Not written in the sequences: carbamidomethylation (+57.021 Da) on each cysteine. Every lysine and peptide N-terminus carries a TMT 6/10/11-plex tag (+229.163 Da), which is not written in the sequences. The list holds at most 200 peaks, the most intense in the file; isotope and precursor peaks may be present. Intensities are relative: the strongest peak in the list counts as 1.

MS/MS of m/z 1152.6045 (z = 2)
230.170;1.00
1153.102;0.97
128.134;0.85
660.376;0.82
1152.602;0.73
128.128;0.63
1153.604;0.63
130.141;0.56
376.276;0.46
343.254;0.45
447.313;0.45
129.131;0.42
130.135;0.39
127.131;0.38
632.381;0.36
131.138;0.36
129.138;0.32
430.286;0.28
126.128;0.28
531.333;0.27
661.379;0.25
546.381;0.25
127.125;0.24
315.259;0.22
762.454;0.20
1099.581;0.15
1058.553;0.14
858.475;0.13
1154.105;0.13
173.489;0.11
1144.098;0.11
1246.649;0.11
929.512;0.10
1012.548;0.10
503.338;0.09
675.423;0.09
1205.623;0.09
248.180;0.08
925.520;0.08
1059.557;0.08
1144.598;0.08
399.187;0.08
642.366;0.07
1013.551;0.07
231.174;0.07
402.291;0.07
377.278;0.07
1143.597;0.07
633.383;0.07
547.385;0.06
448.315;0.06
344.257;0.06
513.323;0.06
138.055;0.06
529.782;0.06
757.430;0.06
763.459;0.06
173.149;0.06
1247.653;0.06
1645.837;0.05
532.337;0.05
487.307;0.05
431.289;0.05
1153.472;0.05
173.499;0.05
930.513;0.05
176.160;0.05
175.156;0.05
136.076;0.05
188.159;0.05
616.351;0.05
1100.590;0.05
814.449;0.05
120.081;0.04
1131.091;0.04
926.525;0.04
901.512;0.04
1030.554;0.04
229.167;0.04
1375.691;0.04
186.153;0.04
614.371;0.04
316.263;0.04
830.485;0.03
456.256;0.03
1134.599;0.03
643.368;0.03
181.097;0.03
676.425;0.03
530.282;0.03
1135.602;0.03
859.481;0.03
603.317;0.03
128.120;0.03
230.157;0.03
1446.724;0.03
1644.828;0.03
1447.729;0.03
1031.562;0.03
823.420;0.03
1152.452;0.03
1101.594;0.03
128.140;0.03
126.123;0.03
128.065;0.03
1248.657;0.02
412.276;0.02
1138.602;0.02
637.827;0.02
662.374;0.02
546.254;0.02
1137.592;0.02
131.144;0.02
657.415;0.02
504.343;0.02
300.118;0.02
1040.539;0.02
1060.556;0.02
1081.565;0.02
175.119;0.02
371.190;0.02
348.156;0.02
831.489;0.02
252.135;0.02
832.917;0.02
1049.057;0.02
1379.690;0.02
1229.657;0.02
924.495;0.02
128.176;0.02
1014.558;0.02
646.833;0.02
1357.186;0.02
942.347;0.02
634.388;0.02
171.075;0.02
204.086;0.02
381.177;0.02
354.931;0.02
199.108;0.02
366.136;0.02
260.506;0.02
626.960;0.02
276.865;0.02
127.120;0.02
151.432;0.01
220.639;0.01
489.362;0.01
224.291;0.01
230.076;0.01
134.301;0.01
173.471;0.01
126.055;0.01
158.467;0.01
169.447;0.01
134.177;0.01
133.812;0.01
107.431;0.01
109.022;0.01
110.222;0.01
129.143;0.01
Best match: LSTEPTAEFSSYSEVAK
Certainty: 99%
Chemical formula: C97[13C]8H164N20[15N]2O35
Bond coverage: 16 of 16
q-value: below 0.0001
Neutral mass: 2303.194 Da
Residues whose order the peaks leave open: none
Identified fragments: y1+ = 376.276, y2+ = 447.313, y3+ = 546.381, y4+ = 675.423, y5+ = 762.454, y6+ = 925.520, y7+ = 1012.548, y8+ = 1099.581, y9+ = 1246.649, y10+ = 1375.691, y11+ = 1446.724, y13+ = 1644.828, b1+ = 343.254, b2+ = 430.286, b3+ = 531.333, b4+ = 660.376, b5+ = 757.430, b6+ = 858.475, b7+ = 929.512, b8+ = 1058.553, b9+ = 1205.623, b11+ = 1379.690, y4-H2O+ = 657.415, y8-H2O+ = 1081.565, b2-H2O+ = 412.276, b3-H2O+ = 513.323, b4-H2O+ = 642.366, b8-H2O+ = 1040.539, a1+ = 315.259, a2+ = 402.291, a3+ = 503.338, a4+ = 632.381, a6+ = 830.485, a7+ = 901.512, a8+ = 1030.554, precursor-H2O++ = 1143.597, precursor-NH3++ = 1144.098, precursor++ = 1152.602, internal-PT-H2O = 181.097, internal-PT = 199.108, internal-AEF = 348.156, internal-EPTA = 399.187, internal-PTAEF = 546.254, imm(F) = 120.081, imm(Y) = 136.076, whole tag = 230.170, tag reporter = 126.123, tag reporter = 126.128, tag reporter = 127.120, tag reporter = 127.125, tag reporter = 127.131, tag reporter = 128.128, tag reporter = 128.134, tag reporter = 128.140, tag reporter = 129.131, tag reporter = 129.138, tag reporter = 129.143, tag reporter = 130.135, tag reporter = 130.141, tag reporter = 131.138, tag reporter = 131.144, whole tag M+1 = 231.174, a1+ M+1 = 316.263, b1+ M+1 = 344.257, y1+ M+1 = 377.278, b2+ M+1 = 431.289, y2+ M+1 = 448.315, a3+ M+1 = 504.343, b3+ M+1 = 532.337, y3+ M+1 = 547.385, a4+ M+1 = 633.383, a4+ M+2 = 634.388, b4-H2O+ M+1 = 643.368, b4+ M+1 = 661.379, y4+ M+1 = 676.425, y5+ M+1 = 763.459, a6+ M+1 = 831.489, b6+ M+1 = 859.481, y6+ M+1 = 926.525, b7+ M+1 = 930.513, y7+ M+1 = 1013.551, y7+ M+2 = 1014.558, a8+ M+1 = 1031.562, b8+ M+1 = 1059.557, b8+ M+2 = 1060.556, y8+ M+1 = 1100.590, y8+ M+2 = 1101.594, precursor-NH3++ M+1 = 1144.598, precursor++ M+1 = 1153.102, precursor++ M+2 = 1153.604, precursor++ M+3 = 1154.105, y9+ M+1 = 1247.653, y9+ M+2 = 1248.657, y11+ M+1 = 1447.729, y13+ M+1 = 1645.837

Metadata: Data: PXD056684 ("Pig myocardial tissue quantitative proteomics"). This sample is of Sus scrofa domesticus origin. Conditions of this sample: strain: Large White; material: myocardial tissue. Digest: trypsin. Which instrument and fragmentation? Orbitrap Fusion and HCD.